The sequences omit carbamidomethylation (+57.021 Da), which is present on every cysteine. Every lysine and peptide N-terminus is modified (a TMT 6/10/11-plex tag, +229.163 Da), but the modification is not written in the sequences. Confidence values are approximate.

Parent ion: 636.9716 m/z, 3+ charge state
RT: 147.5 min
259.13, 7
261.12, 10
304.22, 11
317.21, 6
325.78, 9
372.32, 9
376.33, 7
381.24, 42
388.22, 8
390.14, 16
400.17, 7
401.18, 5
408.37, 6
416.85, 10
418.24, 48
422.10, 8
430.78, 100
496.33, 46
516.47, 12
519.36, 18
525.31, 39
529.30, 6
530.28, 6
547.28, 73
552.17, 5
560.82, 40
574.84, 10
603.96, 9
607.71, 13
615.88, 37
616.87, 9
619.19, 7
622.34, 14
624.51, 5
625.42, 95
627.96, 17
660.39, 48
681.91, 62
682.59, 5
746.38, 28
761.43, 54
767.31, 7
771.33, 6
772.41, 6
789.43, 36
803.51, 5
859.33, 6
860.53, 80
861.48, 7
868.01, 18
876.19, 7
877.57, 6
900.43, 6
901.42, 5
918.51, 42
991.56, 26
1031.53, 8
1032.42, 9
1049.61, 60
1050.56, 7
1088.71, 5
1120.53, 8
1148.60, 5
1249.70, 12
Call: SAMNQVMEELENER [99%]
Molecular formula: C74[13C]4H130N21[15N]O29S2
Intensity explained: 81%
Bond coverage: 12 of 13
Observed mass: 1907.893 Da
Peak identities: 304.22 y2, 317.21 b1, 381.24 b5++, 388.22 b2, 400.17 y3-H2O, 418.24 y3, 430.78 b6++, 496.33 b7++, 516.47 y8-H2O++, 519.36 b3, 525.31 y8++, 529.30 y4-H2O, 530.28 y4-NH3, 547.28 y4, 560.82 b8++, 574.84 y9++, 625.42 b9++, 660.39 y5, 681.91 b10++, 746.38 b11++, 761.43 b5 or y12++, 771.33 y6-H2O, 772.41 y6-NH3, 789.43 y6, 803.51 b12++, 860.53 b6, 861.48 b6 M+1, 868.01 b13++, 900.43 y7-H2O, 918.51 y7, 991.56 b7, 1031.53 y8-H2O, 1049.61 y8, 1050.56 y8 M+1, 1120.53 b8, 1148.60 y9, 1249.70 b9

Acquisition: This one is from Homo sapiens. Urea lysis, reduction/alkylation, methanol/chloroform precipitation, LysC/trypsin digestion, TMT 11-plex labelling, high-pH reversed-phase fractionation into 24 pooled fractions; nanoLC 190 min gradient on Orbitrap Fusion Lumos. Digestion: trypsin. Measured on Orbitrap Fusion Lumos (CID). Fragment tolerance: 0.5 m/z.